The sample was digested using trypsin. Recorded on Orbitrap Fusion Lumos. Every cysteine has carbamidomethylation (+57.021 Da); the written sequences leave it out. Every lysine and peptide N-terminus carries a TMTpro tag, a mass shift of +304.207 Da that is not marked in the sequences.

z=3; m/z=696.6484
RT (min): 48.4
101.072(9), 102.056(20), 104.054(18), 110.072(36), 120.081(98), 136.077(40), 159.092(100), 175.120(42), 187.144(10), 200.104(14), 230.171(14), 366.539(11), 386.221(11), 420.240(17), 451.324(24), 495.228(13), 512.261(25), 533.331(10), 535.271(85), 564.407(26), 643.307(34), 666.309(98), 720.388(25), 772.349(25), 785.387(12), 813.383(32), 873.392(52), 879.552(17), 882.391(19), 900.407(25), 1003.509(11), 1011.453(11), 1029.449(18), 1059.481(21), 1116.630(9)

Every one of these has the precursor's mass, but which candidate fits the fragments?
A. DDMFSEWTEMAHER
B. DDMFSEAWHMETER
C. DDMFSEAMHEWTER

Option A. Matched ions (b and y): 12 for A, 8 for B and 8 for C.

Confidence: secure
Identified fragments:
102.056 → immonium E
104.054 → immonium M
110.072 → immonium H
120.081 → immonium F
159.092 → immonium W
175.120 → y1
420.240 → b1
495.228 → y4-NH3
512.261 → y4
535.271 → b2
643.307 → y5
666.309 → b3
772.349 → y6
785.387 → a4
813.383 → b4
873.392 → y7
882.391 → b5-H2O
900.407 → b5
1011.453 → b6-H2O
1029.449 → b6
1059.481 → y8